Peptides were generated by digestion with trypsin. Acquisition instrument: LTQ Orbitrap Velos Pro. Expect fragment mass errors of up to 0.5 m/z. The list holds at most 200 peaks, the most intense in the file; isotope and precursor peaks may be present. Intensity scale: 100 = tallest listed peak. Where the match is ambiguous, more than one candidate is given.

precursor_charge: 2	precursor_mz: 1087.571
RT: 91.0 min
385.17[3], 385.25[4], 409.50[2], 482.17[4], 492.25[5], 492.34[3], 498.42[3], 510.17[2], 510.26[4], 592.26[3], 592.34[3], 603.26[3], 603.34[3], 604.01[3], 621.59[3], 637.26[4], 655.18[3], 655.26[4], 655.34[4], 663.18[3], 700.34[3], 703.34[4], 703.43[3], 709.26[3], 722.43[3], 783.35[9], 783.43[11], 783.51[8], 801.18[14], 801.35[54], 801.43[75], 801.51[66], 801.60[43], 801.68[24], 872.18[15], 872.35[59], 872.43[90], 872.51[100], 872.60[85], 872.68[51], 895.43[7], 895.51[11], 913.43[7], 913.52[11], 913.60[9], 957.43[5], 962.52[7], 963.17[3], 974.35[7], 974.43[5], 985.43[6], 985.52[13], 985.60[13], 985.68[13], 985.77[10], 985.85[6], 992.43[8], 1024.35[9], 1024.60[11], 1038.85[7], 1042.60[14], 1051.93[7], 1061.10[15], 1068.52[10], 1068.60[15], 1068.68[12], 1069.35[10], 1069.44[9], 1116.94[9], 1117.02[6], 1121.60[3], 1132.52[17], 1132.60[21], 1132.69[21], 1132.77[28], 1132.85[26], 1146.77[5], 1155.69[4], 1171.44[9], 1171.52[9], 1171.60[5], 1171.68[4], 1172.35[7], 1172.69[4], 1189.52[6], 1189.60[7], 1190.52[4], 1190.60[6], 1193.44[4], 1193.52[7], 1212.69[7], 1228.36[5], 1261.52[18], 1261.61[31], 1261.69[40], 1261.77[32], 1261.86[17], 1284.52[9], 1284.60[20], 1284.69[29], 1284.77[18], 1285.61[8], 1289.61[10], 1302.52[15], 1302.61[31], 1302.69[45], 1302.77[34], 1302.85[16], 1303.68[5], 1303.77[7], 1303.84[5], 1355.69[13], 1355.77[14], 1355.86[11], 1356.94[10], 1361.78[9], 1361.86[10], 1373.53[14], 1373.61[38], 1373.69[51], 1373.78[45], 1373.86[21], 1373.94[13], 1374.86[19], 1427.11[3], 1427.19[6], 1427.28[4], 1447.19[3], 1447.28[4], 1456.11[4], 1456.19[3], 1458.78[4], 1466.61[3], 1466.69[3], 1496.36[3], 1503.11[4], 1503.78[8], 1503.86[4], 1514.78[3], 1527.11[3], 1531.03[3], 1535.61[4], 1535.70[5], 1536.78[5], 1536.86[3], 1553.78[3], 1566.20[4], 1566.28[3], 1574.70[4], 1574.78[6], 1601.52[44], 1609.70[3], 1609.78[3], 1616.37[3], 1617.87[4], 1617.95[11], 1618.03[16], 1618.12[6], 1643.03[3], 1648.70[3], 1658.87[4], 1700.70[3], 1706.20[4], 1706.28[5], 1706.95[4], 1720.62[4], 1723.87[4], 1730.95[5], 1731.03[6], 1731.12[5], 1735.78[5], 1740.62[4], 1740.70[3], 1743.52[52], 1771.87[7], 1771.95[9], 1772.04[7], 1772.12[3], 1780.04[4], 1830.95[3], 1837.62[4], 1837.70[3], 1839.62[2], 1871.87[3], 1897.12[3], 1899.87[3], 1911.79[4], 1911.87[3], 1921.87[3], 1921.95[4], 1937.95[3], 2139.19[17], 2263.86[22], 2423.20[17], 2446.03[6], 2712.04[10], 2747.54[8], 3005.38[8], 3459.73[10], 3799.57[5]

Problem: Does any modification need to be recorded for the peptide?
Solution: None to report.

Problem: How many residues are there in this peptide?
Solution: Peptide length = 19 residues.

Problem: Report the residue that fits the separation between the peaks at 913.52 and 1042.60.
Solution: They sit 129.08 apart, and that matches glutamate (E) (residue mass 129.04).

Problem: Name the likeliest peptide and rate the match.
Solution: INDTLDQIEFIAPTSIQQK
Estimated confidence: high, 99%

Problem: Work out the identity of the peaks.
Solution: 603.26: y5; 801.43: y7; 872.51: y8; 985.60: y9; 1132.77: y10; 1261.69: y11; 1618.03: y14; 1731.03: y15; 913.52: b8; 1042.60: b9; 1189.60: b10; 1302.69: b11; 1373.69: b12; 1658.87: b15; 1771.95: b16; 1899.87: b17; 385.25: y3-H2O; 498.42: y4-H2O; 655.34: b6-NH3; 783.35: b7-NH3; 895.51: b8-H2O; 1024.60: b9-H2O; 1171.52: b10-H2O; 1284.69: b11-H2O; 1355.77: b12-H2O; 1553.78: b14-H2O; 1190.52: b10 iso1

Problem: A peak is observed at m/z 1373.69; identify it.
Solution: For m/z 1373.69, the assignment is b12: the first 12 residues (INDTLDQIEFIA), charge 1+.

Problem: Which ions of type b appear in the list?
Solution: b8, b9, b10, b11, b12, b15, b16 and b17.

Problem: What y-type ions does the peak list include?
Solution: y5, y7, y8, y9, y10, y11, y14 and y15.

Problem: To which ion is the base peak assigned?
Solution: The signal at m/z 872.51 is annotated y8: the last 8 residues (APTSIQQK), charge 1+.